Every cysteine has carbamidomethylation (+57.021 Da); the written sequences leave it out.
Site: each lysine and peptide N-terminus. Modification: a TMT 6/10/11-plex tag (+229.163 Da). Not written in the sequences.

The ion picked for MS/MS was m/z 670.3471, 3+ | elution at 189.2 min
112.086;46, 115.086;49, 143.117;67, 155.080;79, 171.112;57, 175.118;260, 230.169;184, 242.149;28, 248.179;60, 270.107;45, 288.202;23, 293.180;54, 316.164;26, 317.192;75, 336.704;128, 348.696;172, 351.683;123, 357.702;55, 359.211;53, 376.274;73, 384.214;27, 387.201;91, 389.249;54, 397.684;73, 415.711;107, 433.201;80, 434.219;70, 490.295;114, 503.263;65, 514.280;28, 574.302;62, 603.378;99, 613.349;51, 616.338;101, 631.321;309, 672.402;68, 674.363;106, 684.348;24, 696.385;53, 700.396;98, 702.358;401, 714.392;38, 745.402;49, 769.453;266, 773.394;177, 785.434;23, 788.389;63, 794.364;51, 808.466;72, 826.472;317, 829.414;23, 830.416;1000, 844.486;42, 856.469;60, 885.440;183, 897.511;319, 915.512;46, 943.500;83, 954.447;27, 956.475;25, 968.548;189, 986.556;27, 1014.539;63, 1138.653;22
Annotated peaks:
175.118,y1 +R
288.202,y2 +I
389.249,y3 +T
490.295,y4 +T
603.378,y5 +L
434.219,y7++ +PS(ph)
359.211,b1 +E
503.263,b3 +GS
574.302,b4 +A
631.321,b5 +G
702.358,b6 +A
773.394,b7 +A
830.416,b8 +G
943.500,b9 +L
1014.539,b10 +A
672.402,y6-H3PO4
336.704,y6-H3PO4++
769.453,y7-H3PO4
826.472,y8-H3PO4
897.511,y9-H3PO4
968.548,y10-H3PO4
1138.653,y12-H3PO4
788.389,y17-H2O++
684.348,b6-H2O
674.363,a6
745.402,a7
143.117,int(GL-CO)
155.080,int(GP)
171.112,int(GL)
242.149,int(AGL)
112.086,imm(R-NH3)
230.169,intact tag
Candidates, best first: {"EGSAGAAGLAAGPS(ph)LTTIR": "99%"}
Mass error: +0.1 ppm; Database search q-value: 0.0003; Protein's organism: Chlamydomonas reinhardtii; Precursor neutral mass: 2008.019 Da; Stretches of unproven order: G2-S3, A11-G12, P13-S14

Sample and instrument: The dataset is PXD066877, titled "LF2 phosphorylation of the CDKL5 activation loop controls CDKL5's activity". The sample was taken from Chlamydomonas reinhardtii. Sample details: method: TMT 6-plex, Q Exactive Plus. Protease: trypsin. Fragmentation | HCD.